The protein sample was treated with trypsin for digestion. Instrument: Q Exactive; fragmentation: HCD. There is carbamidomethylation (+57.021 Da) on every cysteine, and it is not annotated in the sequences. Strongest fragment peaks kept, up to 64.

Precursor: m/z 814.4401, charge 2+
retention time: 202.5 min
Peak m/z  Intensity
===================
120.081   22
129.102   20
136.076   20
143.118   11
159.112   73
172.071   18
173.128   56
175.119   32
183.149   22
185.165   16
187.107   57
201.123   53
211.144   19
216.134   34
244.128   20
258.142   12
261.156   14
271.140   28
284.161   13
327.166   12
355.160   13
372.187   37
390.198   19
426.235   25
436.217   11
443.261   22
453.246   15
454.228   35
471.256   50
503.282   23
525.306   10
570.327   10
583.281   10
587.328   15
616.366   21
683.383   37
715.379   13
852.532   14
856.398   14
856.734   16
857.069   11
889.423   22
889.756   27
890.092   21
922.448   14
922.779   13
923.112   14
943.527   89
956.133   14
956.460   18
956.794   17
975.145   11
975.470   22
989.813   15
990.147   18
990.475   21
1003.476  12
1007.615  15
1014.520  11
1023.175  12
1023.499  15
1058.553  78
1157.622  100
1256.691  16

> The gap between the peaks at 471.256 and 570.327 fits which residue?
The gap comes to 99.071. The residue that fits is valine (V), residue mass 99.068.

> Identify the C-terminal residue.
K, that is, lysine.

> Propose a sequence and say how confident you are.
SLGNVVDPMVIIEGGK [very strong]

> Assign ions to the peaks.
y1-H2O at 129.102; internal GN at 172.071; a2 at 173.128; y2-NH3 at 187.107; b2 at 201.123; y3-NH3 at 244.128; b3 at 258.142; y3 at 261.156; internal GNV at 271.140; b4-NH3 at 355.160; b4 at 372.187; y4 at 390.198; a5 at 443.261; b5-H2O at 453.246; b5-NH3 at 454.228; b5 at 471.256; y5 at 503.282; b6 at 570.327; y6 at 616.366; internal PMVIIE at 683.383; y9 at 943.527; y10 at 1058.553; y11 at 1157.622; y12 at 1256.691